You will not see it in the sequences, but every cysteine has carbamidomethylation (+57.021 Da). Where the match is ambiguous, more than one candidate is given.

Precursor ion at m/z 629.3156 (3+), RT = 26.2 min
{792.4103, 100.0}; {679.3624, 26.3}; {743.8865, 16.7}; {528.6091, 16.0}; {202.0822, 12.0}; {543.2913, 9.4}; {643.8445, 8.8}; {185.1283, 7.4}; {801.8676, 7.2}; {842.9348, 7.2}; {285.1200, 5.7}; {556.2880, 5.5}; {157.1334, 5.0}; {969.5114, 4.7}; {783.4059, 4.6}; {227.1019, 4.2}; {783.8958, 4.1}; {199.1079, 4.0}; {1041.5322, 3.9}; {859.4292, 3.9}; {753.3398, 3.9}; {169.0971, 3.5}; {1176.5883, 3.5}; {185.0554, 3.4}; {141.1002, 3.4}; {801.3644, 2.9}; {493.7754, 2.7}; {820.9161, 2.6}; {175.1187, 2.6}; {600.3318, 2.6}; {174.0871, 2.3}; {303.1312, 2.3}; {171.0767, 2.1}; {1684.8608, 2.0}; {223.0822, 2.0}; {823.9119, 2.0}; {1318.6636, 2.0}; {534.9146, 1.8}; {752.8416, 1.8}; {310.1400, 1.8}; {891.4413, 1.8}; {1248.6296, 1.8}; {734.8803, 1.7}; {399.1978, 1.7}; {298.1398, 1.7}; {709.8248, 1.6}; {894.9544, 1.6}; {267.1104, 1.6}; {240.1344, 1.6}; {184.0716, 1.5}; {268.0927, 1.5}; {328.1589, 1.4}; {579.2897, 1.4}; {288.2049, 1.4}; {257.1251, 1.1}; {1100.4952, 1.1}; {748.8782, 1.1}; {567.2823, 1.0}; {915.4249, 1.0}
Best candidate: NSTPEASNVSSLRPPSSR
ID confidence: 0.99
Chemical formula: C76H128N26O30; Calculated monoisotopic mass: 1884.9290 Da; Explained intensity: 73%; Bond coverage: 9 of 17; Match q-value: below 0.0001; Protein match: RNA-binding protein VTS1 (SMACR_06506, A0A8S8ZJF0); Observed mass: 1884.925 Da; Residues whose order the peaks leave open: N1-S2, N8-V9, S10-R13, P14-S17
Labelled peaks: {"175.12": "y1", "543.29": "y5", "493.78": "y9++", "600.33": "y11++", "643.84": "y12++", "679.36": "y13++", "743.89": "y14++", "792.41": "y15++", "528.61": "y15+++", "1684.86": "y16", "842.93": "y16++", "202.08": "b2", "303.13": "b3", "969.51": "y9-NH3", "734.88": "y14-H2O++", "783.41": "y15-H2O++", "783.90": "y15-NH3++", "184.07": "b2-H2O", "185.06": "b2-NH3", "285.12": "b3-H2O", "174.09": "a2", "199.11": "int TP", "227.10": "int PE", "298.14": "int PEA"}

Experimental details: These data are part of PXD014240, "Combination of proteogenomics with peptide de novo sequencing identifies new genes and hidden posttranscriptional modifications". The material is from Sordaria macrospora. Sample details: strain: R19027 (wild type); genotype: wild type; genome: PRJNA391581; material: mycelium; time: 7 days; medium: BMM liquid medium; method: trypsin digestion, pH 8. Digestion was done with trypsin.